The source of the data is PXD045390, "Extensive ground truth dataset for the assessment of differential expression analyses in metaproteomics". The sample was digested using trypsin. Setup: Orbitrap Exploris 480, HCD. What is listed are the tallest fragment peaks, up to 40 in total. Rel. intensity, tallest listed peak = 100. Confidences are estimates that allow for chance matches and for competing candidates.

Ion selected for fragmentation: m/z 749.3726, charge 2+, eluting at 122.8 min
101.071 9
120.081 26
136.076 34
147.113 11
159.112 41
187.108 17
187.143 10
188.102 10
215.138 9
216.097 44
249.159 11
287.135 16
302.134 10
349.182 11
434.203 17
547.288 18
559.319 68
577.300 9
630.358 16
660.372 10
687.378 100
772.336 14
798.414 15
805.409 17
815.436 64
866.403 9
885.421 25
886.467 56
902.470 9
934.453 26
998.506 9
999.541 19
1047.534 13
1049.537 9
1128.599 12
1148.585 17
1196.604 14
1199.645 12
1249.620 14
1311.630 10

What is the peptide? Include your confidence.
* SVDPTILMESMFK, probability 99%

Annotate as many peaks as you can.
120.081,immonium F
147.113,y1
159.112,a2
187.108,b2
302.134,b3
772.336,y6
885.421,y7
998.506,y8
1196.604,y10
1311.630,y11
Probable second peptide in the scan: NTAFLIQNFAELAQGAPISSR [z=3] - b2 216.097, b3 287.135, y3 349.182, b4 434.203, b5 547.288, y5 559.319, y6 630.358, b6 660.372, y7 687.378, y8 815.436, y9 886.467, b8 902.470, b9 1049.537, y11 1128.599, b11 1249.620